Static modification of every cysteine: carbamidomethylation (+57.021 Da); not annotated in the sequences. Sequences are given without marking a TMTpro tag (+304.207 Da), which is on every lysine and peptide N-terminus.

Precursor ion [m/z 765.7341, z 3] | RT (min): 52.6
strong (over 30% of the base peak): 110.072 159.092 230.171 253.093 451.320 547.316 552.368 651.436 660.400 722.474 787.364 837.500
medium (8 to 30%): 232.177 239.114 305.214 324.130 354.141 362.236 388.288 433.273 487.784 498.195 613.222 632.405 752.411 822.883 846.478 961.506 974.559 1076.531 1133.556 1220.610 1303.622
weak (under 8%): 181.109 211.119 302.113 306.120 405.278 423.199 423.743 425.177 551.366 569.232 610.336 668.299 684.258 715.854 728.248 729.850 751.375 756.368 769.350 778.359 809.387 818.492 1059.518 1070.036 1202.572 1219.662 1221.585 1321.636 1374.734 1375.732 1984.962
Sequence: GANLWDDGSTHDAVTK
Confidence in the match: 99%
Other contenders: none in contention
Elemental formula: C87[13C]14H157N23[15N]4O33; Calculated monoisotopic mass: 2294.1788 Da; Intensity explained: 83%; Measured neutral mass: 2294.180 Da
Annotated peaks: [(110.072, "Imm-H"), (552.368, "y2"), (660.400, "b4"), (547.316, "b3"), (451.320, "y1"), (722.474, "y4"), (837.500, "y5"), (651.436, "y3"), (787.364, "b12++"), (159.092, "Imm-W"), (253.093, "int. HD"), (961.506, "b6"), (1076.531, "b7"), (305.214, "intact tag"), (846.478, "b5"), (433.273, "b2"), (632.405, "a4"), (487.784, "y6++"), (822.883, "b13++"), (362.236, "b1"), (974.559, "y6"), (324.130, "int. HDA"), (354.141, "int. THD"), (239.114, "int. TH"), (1303.622, "b10-H2O"), (1133.556, "b8"), (1321.636, "b10"), (423.199, "int. HDAV"), (610.336, "y9++"), (778.359, "b12-H2O++"), (1202.572, "b9-H2O"), (211.119, "int. TH-CO"), (405.278, "a2"), (302.113, "int. WD"), (425.177, "int. THDA"), (1219.662, "y9"), (729.850, "b11++")]

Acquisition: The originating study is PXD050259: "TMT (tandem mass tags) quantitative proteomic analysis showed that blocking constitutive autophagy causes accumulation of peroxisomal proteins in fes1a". The sample derives from Arabidopsis thaliana. Recorded for this sample: material: seedlings; medium: MS solid medium. Digested with trypsin. Fragmentation: HCD; instrument: Q Exactive HF.